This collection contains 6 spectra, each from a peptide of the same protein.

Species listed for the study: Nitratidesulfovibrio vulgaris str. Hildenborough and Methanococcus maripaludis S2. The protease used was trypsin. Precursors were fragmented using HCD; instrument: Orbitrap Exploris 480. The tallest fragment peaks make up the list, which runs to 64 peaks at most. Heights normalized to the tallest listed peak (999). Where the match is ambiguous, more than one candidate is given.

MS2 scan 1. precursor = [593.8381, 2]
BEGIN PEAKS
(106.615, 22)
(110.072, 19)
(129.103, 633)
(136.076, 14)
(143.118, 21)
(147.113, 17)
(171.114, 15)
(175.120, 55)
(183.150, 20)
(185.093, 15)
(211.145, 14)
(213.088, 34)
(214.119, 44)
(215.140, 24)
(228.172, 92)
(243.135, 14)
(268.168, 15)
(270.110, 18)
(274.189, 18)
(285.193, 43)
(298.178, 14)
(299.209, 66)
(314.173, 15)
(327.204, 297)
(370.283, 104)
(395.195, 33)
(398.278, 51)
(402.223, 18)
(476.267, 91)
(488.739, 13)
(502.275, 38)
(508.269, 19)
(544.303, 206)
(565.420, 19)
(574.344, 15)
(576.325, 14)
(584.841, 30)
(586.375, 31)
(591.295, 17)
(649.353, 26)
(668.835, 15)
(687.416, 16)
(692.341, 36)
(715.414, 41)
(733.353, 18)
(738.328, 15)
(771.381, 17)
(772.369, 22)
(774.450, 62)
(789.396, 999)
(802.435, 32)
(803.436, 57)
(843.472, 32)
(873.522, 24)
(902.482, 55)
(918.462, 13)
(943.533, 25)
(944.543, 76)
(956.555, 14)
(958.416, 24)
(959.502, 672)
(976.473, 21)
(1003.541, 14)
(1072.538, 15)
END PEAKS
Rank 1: VKGLPTDVMAR
Conf.: firm
Fragment matches: 143.118 GL-CO internal; 171.114 GL internal; 175.120 y1; 211.145 b2-NH3; 228.172 b2; 268.168 b3-NH3; 285.193 b3; 299.209 KGL internal; 370.283 a4; 398.278 b4; 476.267 y4; 544.303 y10++; 591.295 y5; 692.341 y6; 771.381 y7-H2O; 772.369 y7-NH3; 789.396 y7; 902.482 y8; 959.502 y9

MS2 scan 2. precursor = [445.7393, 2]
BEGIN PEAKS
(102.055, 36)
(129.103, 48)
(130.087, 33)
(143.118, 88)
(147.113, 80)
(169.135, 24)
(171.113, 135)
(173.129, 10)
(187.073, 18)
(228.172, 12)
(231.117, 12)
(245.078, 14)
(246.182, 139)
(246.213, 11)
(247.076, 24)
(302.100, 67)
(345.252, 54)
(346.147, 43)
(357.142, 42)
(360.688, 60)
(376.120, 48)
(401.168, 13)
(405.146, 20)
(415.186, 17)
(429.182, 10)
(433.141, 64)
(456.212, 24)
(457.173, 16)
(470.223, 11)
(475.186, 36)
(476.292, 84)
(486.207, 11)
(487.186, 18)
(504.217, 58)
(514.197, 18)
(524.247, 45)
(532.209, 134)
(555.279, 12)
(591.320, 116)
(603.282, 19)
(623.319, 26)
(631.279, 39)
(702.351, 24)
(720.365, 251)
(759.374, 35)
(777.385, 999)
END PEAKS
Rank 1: LGEDMVVK
Conf.: firm
Fragment matches: 102.055 Imm-E; 129.103 y1-H2O; 130.087 y1-NH3; 143.118 a2; 147.113 y1; 171.113 b2; 187.073 GE internal; 228.172 y2-H2O; 231.117 MV internal; 245.078 ED internal; 246.182 y2; 247.076 DM internal; 302.100 GED internal; 345.252 y3; 346.147 DMV internal; 360.688 y6++; 376.120 EDM internal; 415.186 b4; 433.141 GEDM internal; 475.186 EDMV internal; 476.292 y4; 591.320 y5; 702.351 y6-H2O; 720.365 y6; 759.374 y7-H2O; 777.385 y7

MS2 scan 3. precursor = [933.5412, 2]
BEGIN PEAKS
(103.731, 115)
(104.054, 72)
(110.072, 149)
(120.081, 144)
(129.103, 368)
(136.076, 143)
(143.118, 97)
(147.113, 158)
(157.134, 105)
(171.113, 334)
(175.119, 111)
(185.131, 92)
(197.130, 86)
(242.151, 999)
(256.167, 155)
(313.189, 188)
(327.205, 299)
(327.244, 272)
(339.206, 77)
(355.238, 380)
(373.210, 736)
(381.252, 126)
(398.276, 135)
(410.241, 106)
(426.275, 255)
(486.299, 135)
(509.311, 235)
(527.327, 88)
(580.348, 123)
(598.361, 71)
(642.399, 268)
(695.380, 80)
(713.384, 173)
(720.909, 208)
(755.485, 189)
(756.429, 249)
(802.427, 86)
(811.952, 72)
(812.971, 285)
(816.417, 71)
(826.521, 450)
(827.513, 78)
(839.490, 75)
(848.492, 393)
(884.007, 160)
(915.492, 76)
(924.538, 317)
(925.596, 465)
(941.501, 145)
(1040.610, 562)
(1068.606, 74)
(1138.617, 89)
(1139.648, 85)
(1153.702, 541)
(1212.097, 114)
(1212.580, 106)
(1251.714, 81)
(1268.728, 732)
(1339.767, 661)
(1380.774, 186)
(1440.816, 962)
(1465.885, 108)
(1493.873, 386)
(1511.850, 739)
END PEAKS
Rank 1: VAALATADLDVALRIPEK
Conf.: firm
Fragment matches: 129.103 y1-H2O; 143.118 a2; 147.113 y1; 157.134 AL-CO internal; 171.113 b2; 185.131 AL internal; 242.151 b3; 256.167 AAL internal; 327.205 AALA internal; 327.244 a4; 355.238 b4; 373.210 y3; 398.276 a5; 426.275 b5; 486.299 y4; 509.311 b6-H2O; 527.327 b6; 580.348 b7-H2O; 598.361 b7; 642.399 y5; 695.380 b8-H2O; 713.384 b8; 720.909 y13++; 755.485 y6; 756.429 y14++; 812.971 y15++; 826.521 y7; 839.490 y16-H2O++; 848.492 y16++; 884.007 y17++; 924.538 precursor-H2O++; 925.596 y8; 941.501 b10; 1040.610 y9; 1153.702 y10; 1251.714 y11-NH3; 1268.728 y11; 1339.767 y12; 1380.774 b14; 1440.816 y13; 1465.885 a15; 1493.873 b15; 1511.850 y14

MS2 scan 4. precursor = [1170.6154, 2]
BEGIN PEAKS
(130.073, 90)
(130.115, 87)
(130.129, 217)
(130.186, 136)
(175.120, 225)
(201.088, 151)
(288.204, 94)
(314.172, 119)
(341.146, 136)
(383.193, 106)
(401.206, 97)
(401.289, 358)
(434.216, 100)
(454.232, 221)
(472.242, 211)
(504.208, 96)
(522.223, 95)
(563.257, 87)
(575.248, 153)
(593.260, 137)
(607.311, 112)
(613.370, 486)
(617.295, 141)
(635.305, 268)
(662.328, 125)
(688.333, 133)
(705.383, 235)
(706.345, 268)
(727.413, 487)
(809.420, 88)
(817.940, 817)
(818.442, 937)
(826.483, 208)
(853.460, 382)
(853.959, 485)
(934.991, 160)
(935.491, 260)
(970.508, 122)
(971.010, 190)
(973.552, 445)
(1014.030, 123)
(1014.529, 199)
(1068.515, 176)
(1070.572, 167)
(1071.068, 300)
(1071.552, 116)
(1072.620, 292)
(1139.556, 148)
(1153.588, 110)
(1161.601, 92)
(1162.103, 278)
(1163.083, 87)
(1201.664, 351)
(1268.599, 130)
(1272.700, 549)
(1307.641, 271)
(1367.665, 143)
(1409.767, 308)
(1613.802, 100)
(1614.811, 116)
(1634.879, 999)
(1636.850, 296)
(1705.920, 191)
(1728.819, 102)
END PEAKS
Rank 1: AELSAYAPQHAEVFVNPDIIR
Conf.: firm
Fragment matches: 175.120 y1; 201.088 b2; 288.204 y2; 314.172 b3; 383.193 b4-H2O; 401.206 b4; 401.289 y3; 434.216 APQH internal; 454.232 b5-H2O; 472.242 b5; 563.257 PQHAE internal; 607.311 a6; 613.370 y5; 617.295 b6-H2O; 635.305 b6; 662.328 PQHAEV internal; 688.333 b7-H2O; 705.383 y12++; 706.345 b7; 727.413 y6; 809.420 y14-NH3++; 817.940 y14++; 818.442 y14++ M+1; 826.483 y7; 853.460 y15++; 853.959 y15++ M+1; 934.991 y16++; 935.491 y16++ M+1; 970.508 y17++; 971.010 y17++ M+1; 973.552 y8; 1014.030 y18++; 1014.529 y18++ M+1; 1068.515 b10; 1070.572 y19++; 1071.068 y19++ M+1; 1072.620 y9; 1139.556 b11; 1161.601 precursor-H2O++; 1162.103 precursor-NH3++; 1201.664 y10; 1268.599 b12; 1272.700 y11; 1367.665 b13; 1409.767 y12; 1613.802 b15; 1614.811 b15 M+1; 1634.879 y14; 1705.920 y15

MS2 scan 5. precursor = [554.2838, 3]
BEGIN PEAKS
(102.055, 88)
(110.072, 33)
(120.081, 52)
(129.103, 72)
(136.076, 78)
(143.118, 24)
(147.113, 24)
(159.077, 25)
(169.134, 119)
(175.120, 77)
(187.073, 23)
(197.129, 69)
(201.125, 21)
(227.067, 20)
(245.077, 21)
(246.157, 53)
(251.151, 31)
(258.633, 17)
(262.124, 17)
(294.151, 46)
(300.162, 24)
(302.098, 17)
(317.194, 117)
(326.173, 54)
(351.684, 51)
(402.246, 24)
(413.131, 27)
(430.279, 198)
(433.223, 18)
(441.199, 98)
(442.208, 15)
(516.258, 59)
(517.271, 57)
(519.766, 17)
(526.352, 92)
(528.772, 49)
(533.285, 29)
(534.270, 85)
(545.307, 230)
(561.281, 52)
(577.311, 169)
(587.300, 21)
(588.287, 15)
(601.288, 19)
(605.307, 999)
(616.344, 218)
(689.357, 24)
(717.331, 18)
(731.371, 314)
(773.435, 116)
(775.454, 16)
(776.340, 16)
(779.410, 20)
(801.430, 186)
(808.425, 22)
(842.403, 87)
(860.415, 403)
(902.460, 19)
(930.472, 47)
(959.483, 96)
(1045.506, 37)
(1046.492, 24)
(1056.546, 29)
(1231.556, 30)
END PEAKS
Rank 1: REFTAPVEDADLAAR
Conf.: firm
Fragment matches: 102.055 Imm-E; 120.081 Imm-F; 159.077 DA-CO internal; 169.134 PV-CO internal; 175.120 y1; 187.073 DA internal; 197.129 PV internal; 227.067 ED-H2O internal; 245.077 ED internal; 246.157 y2; 258.633 b4-H2O++; 294.151 b5-H2O++; 302.098 DAD internal; 317.194 y3; 326.173 PVE internal; 351.684 b6++; 430.279 y4; 433.223 b3; 441.199 PVED internal; 516.258 b4-H2O; 519.766 y10-H2O++; 528.772 y10++; 534.270 b4; 545.307 y5; 577.311 a5; 587.300 b5-H2O; 605.307 b5; 616.344 y6; 731.371 y7; 773.435 a7; 801.430 b7; 842.403 y8-H2O; 860.415 y8; 930.472 b8; 959.483 y9; 1045.506 b9; 1056.546 y10; 1231.556 b11

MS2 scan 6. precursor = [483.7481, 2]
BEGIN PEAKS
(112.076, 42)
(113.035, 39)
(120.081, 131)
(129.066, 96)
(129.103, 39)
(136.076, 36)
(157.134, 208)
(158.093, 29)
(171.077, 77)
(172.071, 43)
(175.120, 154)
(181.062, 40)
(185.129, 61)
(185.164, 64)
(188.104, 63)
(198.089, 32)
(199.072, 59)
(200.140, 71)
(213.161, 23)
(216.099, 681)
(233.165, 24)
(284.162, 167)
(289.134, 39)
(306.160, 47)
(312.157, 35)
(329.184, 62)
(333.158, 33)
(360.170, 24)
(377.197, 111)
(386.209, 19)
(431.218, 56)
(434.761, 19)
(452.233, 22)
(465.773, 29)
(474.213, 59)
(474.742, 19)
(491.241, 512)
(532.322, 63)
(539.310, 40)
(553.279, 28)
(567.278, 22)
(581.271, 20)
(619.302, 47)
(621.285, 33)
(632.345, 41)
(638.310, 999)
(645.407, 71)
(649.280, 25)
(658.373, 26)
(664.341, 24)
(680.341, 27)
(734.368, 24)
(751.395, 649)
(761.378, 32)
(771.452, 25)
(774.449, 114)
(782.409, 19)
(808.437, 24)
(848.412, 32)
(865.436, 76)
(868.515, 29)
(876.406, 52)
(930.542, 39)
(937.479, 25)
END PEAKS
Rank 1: TNIFNAMR
Conf.: firm
Fragment matches: 120.081 Imm-F; 158.093 y1-NH3; 175.120 y1; 188.104 a2; 198.089 b2-H2O; 199.072 b2-NH3; 216.099 b2; 289.134 y2-NH3; 306.160 y2; 312.157 b3-NH3; 329.184 b3; 333.158 FNA internal; 360.170 y3-NH3; 377.197 y3; 474.213 y4-NH3; 474.742 precursor-H2O++; 491.241 y4; 621.285 y5-NH3; 638.310 y5; 734.368 y6-NH3; 751.395 y6; 848.412 y7-NH3; 865.436 y7

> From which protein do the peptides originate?
Polyribonucleotide nucleotidyltransferase (pnp, Q72ER6, Nitratidesulfovibrio vulgaris).

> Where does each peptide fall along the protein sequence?
TNIFNAMR (2-9), REFTAPVEDADLAAR (234-248), VAALATADLDVALRIPEK (249-266), VKGLPTDVMAR (517-527), AELSAYAPQHAEVFVNPDIIR (552-572), LGEDMVVK (674-681).

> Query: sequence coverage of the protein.
In residues: 81 of 760, or 11%.